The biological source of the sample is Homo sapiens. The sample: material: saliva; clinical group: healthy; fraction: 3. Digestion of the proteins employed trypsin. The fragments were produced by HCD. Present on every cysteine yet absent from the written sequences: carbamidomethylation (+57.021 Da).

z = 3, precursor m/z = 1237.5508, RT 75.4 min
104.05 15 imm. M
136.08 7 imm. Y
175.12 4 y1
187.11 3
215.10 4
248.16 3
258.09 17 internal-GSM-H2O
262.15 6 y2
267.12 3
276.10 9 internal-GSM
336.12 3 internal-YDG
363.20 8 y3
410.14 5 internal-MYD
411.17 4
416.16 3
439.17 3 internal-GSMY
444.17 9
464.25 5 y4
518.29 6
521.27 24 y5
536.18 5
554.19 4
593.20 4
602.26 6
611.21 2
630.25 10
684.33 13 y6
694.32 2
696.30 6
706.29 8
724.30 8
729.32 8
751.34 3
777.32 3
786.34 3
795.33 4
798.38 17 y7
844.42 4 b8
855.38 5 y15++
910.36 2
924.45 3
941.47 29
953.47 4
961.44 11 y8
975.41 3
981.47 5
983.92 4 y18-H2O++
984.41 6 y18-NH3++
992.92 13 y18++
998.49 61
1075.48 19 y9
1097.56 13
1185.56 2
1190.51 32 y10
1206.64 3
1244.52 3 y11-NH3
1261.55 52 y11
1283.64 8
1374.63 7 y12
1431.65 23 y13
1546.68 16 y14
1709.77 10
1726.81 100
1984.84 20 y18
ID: [-17.0265]-QKSKSSQSSTLSHSNRGSMYDGLADNYNYGTTSR - 90%
Chemical formula: C152H236N48O59S
Calculated mass: 3709.6663 Da
Bond coverage: 17 of 33
From protein: Plakophilin-1 (PKP1, Q13835)
Position in protein: 52-85
Stretches of unproven order: Q1-S8, S9-R16, G17-M19